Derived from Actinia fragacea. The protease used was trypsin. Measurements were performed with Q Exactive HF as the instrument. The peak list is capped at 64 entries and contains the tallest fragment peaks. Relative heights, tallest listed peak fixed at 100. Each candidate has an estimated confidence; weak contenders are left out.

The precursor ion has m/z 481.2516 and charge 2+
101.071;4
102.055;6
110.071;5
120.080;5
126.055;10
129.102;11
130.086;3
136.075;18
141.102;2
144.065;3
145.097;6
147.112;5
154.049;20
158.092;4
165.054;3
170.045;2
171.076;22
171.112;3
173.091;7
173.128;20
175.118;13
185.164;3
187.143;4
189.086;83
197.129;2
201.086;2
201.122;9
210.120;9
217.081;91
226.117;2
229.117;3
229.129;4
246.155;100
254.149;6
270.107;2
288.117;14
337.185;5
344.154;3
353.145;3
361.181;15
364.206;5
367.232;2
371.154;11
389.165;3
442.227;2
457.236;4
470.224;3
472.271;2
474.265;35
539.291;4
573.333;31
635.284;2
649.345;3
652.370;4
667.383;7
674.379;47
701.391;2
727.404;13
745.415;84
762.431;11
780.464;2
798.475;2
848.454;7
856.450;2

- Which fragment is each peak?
  175.118 [y1]; 246.155 [y2]; 361.181 [y3]; 474.265 [y4]; 573.333 [y5]; 674.379 [y6]; 745.415 [y7]; 217.081 [b2]; 288.117 [b3]; 389.165 [b4]; 158.092 [y1-NH3]; 229.129 [y2-NH3]; 344.154 [y3-NH3]; 457.236 [y4-NH3]; 727.404 [y7-H2O]; 364.206 [y7-H2O++]; 856.450 [y8-H2O]; 270.107 [b3-H2O]; 371.154 [b4-H2O]; 470.224 [b5-H2O]; 189.086 [a2]; 145.097 [int(AT-CO)]; 173.091 [int(AT)]; 173.128 [int(TV-CO)]; 201.086 [int(EA)]; 201.122 [int(TV)]; 229.117 [int(LD)]; 102.055 [imm(E)]

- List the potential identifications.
  SEATVLDAR
Chance of being right: 99%
Other candidates: none close

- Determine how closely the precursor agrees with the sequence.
  Using the theoretical m/z of 481.2511, one obtains an error of +1.1 ppm.